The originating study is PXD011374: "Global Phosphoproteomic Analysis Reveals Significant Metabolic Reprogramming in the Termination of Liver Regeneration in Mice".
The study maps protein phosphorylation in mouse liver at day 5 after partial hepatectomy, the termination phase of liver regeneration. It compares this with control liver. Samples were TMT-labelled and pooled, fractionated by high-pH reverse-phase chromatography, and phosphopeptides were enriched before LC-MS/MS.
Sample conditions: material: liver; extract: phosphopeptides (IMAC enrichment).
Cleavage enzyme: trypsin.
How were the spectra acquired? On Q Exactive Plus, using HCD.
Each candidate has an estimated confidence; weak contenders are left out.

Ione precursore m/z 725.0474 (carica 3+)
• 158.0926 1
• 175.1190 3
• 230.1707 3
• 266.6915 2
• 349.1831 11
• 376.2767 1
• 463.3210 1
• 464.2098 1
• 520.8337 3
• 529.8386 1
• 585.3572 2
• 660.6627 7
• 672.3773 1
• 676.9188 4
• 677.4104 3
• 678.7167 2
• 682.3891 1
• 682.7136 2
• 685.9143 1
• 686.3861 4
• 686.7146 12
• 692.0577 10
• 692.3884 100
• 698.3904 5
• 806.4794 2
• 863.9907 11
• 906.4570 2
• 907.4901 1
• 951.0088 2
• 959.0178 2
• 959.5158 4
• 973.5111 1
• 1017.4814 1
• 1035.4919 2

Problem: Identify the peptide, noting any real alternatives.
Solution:
- (+229.16)-K(+229.16)IS(+79.97)RDELSLEDSSR, 99%

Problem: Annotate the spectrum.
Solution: {"y1": 175.1190, "y3": 349.1831, "y4": 464.2098, "y8": 906.4570, "y9": 1035.4919, "y1-NH3": 158.0926, "y9-H2O": 1017.4814, "b4-H3PO4++": 463.3210, "b5-H3PO4++": 520.8337, "b6-H3PO4++": 585.3572, "b10-H3PO4++": 806.4794, "b11-H3PO4++": 863.9907, "parent-H3PO4+++": 692.3884, "tag ion": 230.1707}

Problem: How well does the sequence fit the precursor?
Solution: Using the theoretical m/z of 725.0471, one obtains an error of +0.5 ppm.

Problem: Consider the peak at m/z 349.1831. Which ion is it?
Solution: The signal at m/z 349.1831 is annotated y3: the last 3 residues (SSR), charge 1+.